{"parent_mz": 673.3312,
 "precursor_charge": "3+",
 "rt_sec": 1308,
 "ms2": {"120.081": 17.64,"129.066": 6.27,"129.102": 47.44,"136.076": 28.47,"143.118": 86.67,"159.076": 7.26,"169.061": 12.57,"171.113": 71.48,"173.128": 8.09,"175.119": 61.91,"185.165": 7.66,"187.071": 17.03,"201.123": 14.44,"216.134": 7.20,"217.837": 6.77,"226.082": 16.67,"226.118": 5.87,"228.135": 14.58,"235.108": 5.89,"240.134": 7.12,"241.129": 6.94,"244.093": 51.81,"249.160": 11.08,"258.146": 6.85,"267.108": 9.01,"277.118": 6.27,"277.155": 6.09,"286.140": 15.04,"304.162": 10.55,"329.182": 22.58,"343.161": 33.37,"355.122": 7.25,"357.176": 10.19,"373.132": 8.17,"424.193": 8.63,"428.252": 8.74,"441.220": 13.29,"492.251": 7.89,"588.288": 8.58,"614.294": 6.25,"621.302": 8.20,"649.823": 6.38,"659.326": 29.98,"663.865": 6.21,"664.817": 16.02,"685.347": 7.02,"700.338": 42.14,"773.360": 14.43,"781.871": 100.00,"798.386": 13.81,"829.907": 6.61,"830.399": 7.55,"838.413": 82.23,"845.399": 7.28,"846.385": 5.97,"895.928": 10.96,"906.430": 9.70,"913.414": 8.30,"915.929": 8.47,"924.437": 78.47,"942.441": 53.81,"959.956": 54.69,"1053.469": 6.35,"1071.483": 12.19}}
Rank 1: VAGDIYATREPGEAFHER
Conf.: firm
Molecular formula: C88H132N26O29
Theoretical neutral mass: 2016.9654 Da
Bond coverage: 15 of 17
Measured neutral mass: 2016.972 Da
Order not fixed by the main ion series: P11-E13
Annotated peaks: y1 = 175.119; y2 = 304.162; y3 = 441.220; y4 = 588.288; y5 = 659.326; y8 = 942.441; y9 = 1071.483; y10++ = 614.294; y11++ = 664.817; y12++ = 700.338; y13++ = 781.871; y14++ = 838.413; y15++ = 895.928; y16++ = 924.437; y17++ = 959.956; b2 = 171.113; b3 = 228.135; b4 = 343.161; y3-NH3 = 424.193; y9-H2O = 1053.469; y13-NH3++ = 773.360; y16-NH3++ = 915.929; a2 = 143.118; internal-AG = 129.066; internal-GE-CO = 159.076; internal-GE-H2O = 169.061; internal-GE = 187.071; internal-YA = 235.108; internal-AGD = 244.093; internal-IY-CO = 249.160; internal-HE = 267.108; internal-IY = 277.155; internal-GDI = 286.140; internal-AGDI = 357.176; immonium F = 120.081; immonium Y = 136.076

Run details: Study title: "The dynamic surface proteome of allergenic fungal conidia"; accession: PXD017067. Recorded for this sample: organism: Alternaria alternata; material: resting conidia. Proteins were subjected to digestion with trypsin. Instrument of acquisition: Q Exactive.